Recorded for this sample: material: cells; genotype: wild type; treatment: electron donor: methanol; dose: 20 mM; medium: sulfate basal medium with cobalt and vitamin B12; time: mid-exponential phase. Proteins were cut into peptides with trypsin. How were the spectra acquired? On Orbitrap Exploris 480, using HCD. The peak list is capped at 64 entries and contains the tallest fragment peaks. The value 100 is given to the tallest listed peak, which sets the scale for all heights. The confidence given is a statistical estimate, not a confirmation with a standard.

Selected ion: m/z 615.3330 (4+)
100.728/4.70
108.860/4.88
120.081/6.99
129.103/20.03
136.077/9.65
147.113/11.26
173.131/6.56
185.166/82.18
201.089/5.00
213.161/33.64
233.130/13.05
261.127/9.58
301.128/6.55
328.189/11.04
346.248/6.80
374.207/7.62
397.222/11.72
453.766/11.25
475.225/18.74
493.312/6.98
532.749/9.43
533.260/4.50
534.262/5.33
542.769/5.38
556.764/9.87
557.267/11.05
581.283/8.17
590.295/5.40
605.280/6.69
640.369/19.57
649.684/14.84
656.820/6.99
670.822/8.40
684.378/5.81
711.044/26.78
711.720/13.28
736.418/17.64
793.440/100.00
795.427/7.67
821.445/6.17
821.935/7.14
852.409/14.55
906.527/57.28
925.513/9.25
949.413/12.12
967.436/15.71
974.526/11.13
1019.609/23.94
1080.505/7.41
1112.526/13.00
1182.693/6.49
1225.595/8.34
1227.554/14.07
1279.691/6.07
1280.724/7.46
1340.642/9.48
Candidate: VLDPSPHAAFGSPYLIGGWFAKK, probability 0.99
Chemical formula: C119H172N28O29; Precursor error: +7.5 ppm; Bond coverage: 12 of 22; Protein: Nitrate ABC transporter substrate-binding protein (C3Y92_19815, A0A4V0YRC9); Location: 201-223
Labelled peaks: y1 at 147.113 | y3 at 346.248 | y4 at 493.312 | y6 at 736.418 | y7 at 793.440 | y7^2 at 397.222 | y8 at 906.527 | y8^2 at 453.766 | y9 at 1019.609 | y11^2 at 640.369 | y15^2 at 821.445 | y18^3 at 649.684 | y20^3 at 711.044 | b2 at 213.161 | b3 at 328.189 | b12^2 at 590.295 | y1-H2O at 129.103 | a2 at 185.166 | int. PY-CO at 233.130 | int. PY at 261.127 | int. PYL at 374.207 | int. PHAAFG at 581.283 | immonium F at 120.081 | immonium Y at 136.077